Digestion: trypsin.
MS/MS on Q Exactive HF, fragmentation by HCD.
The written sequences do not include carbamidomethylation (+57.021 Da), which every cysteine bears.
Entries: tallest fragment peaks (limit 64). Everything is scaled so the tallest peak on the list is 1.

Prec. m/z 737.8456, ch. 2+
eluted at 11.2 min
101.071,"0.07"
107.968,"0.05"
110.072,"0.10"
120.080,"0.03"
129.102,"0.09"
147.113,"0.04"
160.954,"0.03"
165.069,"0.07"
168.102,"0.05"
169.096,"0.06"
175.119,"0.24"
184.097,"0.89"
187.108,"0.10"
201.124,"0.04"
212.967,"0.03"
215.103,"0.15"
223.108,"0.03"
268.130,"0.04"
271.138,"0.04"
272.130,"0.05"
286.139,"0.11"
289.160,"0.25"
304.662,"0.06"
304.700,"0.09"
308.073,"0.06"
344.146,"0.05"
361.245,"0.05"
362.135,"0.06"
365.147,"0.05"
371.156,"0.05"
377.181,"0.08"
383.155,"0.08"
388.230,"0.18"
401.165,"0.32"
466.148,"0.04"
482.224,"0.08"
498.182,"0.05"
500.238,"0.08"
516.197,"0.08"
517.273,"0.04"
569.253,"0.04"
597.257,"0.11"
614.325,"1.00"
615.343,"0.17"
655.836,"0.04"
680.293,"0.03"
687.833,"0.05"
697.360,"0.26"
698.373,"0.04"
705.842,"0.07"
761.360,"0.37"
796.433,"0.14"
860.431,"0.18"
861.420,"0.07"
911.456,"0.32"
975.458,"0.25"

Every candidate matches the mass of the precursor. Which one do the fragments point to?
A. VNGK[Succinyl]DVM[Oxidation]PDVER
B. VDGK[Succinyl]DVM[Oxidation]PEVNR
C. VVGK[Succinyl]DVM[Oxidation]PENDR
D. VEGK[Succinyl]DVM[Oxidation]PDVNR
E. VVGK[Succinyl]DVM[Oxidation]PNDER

Answer: B
Compare the matched b and y ions: 3 for A, 10 for B, 2 for C, 4 for D and 2 for E.

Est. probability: 0.99
Annotated peaks: 175.12 -> y1, 187.11 -> a2, 215.10 -> b2, 286.14 -> int. GK[Succinyl], 289.16 -> y2, 344.15 -> int. K[Succinyl]D, 388.23 -> y3, 401.17 -> int. DGK[Succinyl], 482.22 -> b4-H2O, 500.24 -> b4, 516.20 -> int. DGK[Succinyl]D, 517.27 -> y4, 597.26 -> b5-H2O, 614.33 -> y5, 697.36 -> y6-CH4SO, 705.84 -> precursor-CH4SO++, 761.36 -> y6, 796.43 -> y7-CH4SO, 860.43 -> y7, 911.46 -> y8-CH4SO, 975.46 -> y8